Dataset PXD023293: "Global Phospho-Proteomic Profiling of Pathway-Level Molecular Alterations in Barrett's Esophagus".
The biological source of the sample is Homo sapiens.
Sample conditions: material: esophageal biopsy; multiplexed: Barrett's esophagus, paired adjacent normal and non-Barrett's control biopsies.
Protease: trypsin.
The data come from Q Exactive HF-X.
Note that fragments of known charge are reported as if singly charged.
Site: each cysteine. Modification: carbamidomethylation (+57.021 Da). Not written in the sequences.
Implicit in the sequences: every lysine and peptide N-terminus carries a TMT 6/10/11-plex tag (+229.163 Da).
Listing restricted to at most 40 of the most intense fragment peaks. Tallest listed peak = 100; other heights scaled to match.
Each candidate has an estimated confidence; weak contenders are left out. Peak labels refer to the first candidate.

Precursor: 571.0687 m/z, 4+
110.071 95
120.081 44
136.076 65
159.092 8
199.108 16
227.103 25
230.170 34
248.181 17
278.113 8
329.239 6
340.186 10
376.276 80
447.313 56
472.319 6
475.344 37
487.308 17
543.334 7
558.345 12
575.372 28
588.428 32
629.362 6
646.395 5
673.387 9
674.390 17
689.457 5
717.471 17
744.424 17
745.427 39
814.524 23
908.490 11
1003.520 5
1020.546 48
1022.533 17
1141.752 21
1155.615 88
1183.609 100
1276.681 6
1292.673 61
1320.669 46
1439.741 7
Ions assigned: 376.276 y1 +K, 475.344 y2 +V, 588.428 y3 +L, 717.471 y4 +E, 814.524 y5 +P, 329.239 b1 +V, 1020.546 b6, 1183.609 b7 +Y, 1320.669 b8 +H, 1003.520 b6-NH3, 1155.615 a7, 1292.673 a8, 199.108 internal PE-CO, 227.103 internal PE, 340.186 internal PEL, 110.071 Imm-H, 120.081 Imm-F, 136.076 Imm-Y, 159.092 Imm-W, 230.170 cleaved tag
Best hit: VREWYGYHFPELVK - 99%
Molecular formula: C105[13C]8H163N23[15N]2O25; Theoretical neutral mass: 2280.2461 Da; Mass error: -0.2 ppm; Matched intensity: 73%; From protein: Nucleolar protein 56 (NOP56, O00567); Taxon: Homo sapiens; Measured neutral mass: 2280.246 Da